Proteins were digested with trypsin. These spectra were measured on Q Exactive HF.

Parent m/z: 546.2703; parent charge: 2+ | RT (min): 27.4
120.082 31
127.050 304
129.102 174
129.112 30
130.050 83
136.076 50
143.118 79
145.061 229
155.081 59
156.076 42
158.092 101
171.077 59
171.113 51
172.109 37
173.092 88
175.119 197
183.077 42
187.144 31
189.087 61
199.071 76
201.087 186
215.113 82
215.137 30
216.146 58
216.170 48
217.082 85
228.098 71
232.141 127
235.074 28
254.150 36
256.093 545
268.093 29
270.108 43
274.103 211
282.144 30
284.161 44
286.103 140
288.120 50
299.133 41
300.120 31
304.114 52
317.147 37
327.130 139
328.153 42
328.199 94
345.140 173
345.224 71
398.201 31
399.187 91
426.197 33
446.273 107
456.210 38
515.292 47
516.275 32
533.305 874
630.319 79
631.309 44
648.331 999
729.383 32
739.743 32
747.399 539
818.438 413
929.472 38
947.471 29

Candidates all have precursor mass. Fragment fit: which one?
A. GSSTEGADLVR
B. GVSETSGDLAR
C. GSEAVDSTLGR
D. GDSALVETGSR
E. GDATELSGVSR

Candidate C. Matched b and y ion counts: 3 for A, 1 for B, 12 for C, 2 for D and 3 for E.

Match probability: 99%
Ion assignments: b2-H2O (127.050); Imm-R (129.112); int(AV-CO) (143.118); b2 (145.061); y1-NH3 (158.092); int(ST-H2O) (171.077); int(AV) (171.113); int(EA-CO) (173.092); y1 (175.119); int(EA-H2O) (183.077); int(TL-CO) (187.144); int(ST) (189.087); int(SE-H2O) (199.071); int(EA) (201.087); y2-NH3 (215.113); int(TL) (215.137); int(SE) (217.082); y2 (232.141); b3-H2O (256.093); int(SEA-H2O) (270.108); b3 (274.103); int(DST-H2O) (286.103); int(SEA) (288.120); int(DST) (304.114); a4 (317.147); b4-H2O (327.130); y3-NH3 (328.199); b4 (345.140); y3 (345.224); b5-H2O (426.197); y4 (446.273); y5-H2O (515.292); y5-NH3 (516.275); y5 (533.305); y6-H2O (630.319); y6-NH3 (631.309); y6 (648.331); y7-H2O (729.383); y7 (747.399); y8 (818.438); y9-H2O (929.472); y9 (947.471)